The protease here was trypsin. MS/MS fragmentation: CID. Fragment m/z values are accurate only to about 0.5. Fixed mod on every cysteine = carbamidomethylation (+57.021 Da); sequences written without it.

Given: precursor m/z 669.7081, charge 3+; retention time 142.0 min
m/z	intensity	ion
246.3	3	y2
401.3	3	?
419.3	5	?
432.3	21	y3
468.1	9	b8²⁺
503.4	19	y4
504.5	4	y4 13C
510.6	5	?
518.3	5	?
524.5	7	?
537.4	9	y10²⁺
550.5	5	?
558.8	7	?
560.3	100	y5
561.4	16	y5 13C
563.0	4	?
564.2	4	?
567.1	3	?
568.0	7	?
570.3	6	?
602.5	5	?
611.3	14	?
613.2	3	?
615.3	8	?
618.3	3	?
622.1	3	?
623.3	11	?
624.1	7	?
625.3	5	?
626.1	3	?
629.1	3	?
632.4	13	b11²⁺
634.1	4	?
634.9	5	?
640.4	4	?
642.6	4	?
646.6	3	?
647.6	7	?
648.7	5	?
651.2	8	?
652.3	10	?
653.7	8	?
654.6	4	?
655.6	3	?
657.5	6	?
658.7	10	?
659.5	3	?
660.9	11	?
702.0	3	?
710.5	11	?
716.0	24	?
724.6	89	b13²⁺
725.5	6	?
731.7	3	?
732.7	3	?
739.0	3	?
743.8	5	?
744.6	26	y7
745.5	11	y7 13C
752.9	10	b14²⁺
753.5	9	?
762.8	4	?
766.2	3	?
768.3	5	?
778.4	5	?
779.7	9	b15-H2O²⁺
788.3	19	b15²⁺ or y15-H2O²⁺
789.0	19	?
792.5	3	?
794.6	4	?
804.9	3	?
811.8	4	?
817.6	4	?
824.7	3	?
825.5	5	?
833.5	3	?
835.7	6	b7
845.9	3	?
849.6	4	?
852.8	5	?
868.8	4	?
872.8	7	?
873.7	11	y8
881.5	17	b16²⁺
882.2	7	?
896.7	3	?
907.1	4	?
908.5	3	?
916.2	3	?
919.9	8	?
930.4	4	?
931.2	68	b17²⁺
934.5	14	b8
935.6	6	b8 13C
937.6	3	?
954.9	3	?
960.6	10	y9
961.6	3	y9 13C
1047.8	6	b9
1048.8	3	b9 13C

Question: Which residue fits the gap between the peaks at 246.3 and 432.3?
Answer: The interval measures 186.0 and matches tryptophan (W), residue mass 186.1.

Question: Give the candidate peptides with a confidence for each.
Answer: NYHPLPIVISEALGAWVK
Probability: 99%

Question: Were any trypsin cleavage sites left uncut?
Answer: Missed sites: 0.

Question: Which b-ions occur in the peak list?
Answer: b7, b8, b9, b11, b13, b14, b16 and b17.

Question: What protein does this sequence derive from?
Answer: Ornithine aminotransferase (rocD, P38021), residues 21 to 38.